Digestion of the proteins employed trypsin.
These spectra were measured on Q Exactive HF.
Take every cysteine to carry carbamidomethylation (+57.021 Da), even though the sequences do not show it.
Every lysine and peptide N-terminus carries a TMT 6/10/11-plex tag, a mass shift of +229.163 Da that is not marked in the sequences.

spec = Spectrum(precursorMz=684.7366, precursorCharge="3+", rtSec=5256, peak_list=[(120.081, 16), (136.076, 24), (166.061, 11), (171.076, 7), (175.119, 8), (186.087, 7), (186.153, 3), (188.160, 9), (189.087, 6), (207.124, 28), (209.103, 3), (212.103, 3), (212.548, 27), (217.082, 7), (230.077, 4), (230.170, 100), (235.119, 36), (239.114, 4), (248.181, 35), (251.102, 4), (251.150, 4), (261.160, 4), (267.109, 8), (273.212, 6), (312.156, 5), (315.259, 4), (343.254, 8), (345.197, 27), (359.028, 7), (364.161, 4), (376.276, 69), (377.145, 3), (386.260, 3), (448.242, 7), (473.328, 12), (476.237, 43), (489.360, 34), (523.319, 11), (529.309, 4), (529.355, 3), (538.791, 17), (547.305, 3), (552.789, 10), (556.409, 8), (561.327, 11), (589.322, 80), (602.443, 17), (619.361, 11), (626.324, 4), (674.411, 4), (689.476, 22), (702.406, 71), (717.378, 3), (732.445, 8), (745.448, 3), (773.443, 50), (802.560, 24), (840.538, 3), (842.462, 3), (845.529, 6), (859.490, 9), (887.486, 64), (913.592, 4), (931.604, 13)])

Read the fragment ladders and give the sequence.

Precursor record: m/z 684.7366 | charge 3+ | neutral mass 2051.188 Da.

y series (read from the C-terminus; start 19.018, water plus a proton):
y1 376.276: +357.258 = K(+229.16)
y2 489.360: +113.084 = L/I
y3 602.443: +113.083 = L/I
y4 689.476: +87.033 = S
y5 802.560: +113.084 = L/I
y6 931.604: +129.044 = E
Taking the last y ion from MH+ leaves 1120.59 = residues not identified by this step

b series (read from the N-terminus; start 1.007, a proton):
b1 345.197: +344.190 = D with the terminal +229.16
b2 476.237: +131.040 = M
b3 589.322: +113.085 = L/I
b4 702.406: +113.084 = L/I
b5 773.443: +71.037 = A
b6 887.486: +114.043 = N

From b 887.486, y 931.604 and the neutral mass: 234.11 = a gap that may be A + Y, or F + S, or H + P (this step gives no order)

These steps get as far as DMLLAN<234.11>ELSLLK, leaving the gaps open. L stands for leucine or isoleucine, which have the same mass.

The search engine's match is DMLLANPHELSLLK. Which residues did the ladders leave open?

234.11: PH, 234.112 by calculation
The peptide's calculated mass is 2051.185 Da.

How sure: 99%
Assignments: y1 (376.28), y2 (489.36), y3 (602.44), y4 (689.48), y5 (802.56), y6 (931.60), y11++ (732.45), b1 (345.20), b2 (476.24), b3 (589.32), b4 (702.41), b5 (773.44), b6 (887.49), y6-H2O (913.59), b8-NH3++ (552.79), a2 (448.24), a3 (561.33), a4 (674.41), a5 (745.45), a6 (859.49), internal AN (186.09), internal PH-CO (207.12), internal NP (212.10), internal PH (235.12), internal HE-CO (239.11), internal HE (267.11), internal PHE (364.16), tag ion (230.17)